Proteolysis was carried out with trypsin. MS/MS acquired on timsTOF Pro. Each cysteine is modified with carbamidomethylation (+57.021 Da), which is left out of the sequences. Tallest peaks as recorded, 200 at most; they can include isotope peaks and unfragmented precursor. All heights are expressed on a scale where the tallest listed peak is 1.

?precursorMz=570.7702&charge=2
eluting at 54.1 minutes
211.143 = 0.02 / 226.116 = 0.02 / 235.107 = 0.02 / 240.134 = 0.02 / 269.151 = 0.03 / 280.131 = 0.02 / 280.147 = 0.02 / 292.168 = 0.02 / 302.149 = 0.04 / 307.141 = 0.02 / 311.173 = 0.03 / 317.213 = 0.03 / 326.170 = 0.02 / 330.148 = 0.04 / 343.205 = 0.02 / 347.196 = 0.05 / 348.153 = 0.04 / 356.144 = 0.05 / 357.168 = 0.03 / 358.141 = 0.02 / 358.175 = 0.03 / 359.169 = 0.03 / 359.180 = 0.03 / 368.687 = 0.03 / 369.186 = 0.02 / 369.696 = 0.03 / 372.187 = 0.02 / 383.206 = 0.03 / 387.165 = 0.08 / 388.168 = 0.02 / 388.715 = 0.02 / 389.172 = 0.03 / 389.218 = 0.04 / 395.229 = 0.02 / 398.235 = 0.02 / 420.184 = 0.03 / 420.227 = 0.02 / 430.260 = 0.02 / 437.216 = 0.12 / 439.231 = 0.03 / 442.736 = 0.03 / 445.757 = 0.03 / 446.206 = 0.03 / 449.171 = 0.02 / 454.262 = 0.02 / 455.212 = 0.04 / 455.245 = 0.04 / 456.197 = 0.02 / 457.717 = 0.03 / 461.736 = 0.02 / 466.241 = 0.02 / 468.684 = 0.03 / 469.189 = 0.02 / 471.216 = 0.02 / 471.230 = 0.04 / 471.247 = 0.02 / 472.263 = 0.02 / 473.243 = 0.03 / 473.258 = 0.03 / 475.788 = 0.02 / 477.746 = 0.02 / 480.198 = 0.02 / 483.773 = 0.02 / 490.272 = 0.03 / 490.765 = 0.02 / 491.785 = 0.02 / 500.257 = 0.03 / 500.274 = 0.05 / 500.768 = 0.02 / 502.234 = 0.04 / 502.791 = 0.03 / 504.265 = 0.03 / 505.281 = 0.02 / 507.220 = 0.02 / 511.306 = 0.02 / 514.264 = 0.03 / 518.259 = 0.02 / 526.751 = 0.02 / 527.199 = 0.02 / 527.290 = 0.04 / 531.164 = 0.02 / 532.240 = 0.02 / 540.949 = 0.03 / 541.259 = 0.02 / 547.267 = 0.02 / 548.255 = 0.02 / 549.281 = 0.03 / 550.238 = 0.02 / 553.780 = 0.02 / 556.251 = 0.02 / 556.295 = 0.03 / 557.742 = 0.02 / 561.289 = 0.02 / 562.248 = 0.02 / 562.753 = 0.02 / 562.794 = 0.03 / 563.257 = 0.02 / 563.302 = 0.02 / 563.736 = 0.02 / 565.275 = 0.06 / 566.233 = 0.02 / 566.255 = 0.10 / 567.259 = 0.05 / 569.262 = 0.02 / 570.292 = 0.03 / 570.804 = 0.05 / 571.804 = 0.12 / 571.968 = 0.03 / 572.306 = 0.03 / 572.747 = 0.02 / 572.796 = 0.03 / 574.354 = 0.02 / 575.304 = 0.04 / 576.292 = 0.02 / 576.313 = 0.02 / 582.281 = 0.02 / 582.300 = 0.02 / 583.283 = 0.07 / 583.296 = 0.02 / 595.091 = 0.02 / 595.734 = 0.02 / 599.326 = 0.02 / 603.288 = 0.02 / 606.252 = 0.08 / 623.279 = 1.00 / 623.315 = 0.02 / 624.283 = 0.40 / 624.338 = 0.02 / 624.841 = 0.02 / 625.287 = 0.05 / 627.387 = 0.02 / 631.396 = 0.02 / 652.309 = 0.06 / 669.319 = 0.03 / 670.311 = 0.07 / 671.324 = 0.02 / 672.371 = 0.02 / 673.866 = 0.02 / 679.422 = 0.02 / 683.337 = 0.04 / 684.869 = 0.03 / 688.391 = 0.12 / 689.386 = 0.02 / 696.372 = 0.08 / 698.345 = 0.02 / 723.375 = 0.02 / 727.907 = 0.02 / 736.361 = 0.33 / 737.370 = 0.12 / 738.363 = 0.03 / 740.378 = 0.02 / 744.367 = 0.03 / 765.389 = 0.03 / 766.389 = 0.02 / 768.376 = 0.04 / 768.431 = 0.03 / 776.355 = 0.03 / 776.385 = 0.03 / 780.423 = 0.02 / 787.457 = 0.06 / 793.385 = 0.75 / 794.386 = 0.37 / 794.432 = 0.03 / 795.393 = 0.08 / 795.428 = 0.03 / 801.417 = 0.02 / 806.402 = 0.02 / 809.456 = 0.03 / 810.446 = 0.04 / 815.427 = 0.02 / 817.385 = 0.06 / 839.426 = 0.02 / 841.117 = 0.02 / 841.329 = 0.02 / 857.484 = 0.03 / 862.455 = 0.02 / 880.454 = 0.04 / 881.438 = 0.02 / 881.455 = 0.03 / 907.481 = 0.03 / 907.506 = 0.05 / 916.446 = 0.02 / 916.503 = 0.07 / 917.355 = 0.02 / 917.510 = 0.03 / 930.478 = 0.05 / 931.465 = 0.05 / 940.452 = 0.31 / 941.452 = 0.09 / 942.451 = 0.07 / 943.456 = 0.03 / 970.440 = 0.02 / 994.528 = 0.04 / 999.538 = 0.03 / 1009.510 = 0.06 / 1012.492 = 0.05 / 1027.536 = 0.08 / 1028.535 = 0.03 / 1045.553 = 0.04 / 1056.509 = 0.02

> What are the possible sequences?
EAFGIGEFDR (confidence 99%)

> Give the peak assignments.
y3	437.216
y4	566.255
y5	623.279
y6	736.361
y6++	368.687
y7	793.385
y8	940.452
b3	348.153
b5	518.259
y3-NH3	420.184
y5-NH3	606.252
y7-NH3	776.355
b3-H2O	330.148
b4-H2O	387.165
b5-H2O	500.257
precursor-NH3++	562.248
int. AFGI	389.218
y6++ isotope	369.186
b4-H2O isotope	388.168
precursor-NH3++ isotope	562.753
precursor-NH3++ 2nd isotope	563.257
y4 isotope	567.259
y5 isotope	624.283
y5 2nd isotope	625.287
y6 isotope	737.370
y7 isotope	794.386
y7 2nd isotope	795.393
y8 isotope	941.452
y8 2nd isotope	942.451
y8 3rd isotope	943.456

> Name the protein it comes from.
CWF21 domain-containing protein (BJG266_LOCUS13057, A0A818HC95, Adineta steineri), residues 138 to 147; number of other genes with the same peptide: 1.

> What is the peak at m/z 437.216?
m/z 437.216 is assigned as y3, that is, the last 3 residues (FDR), charge 1+.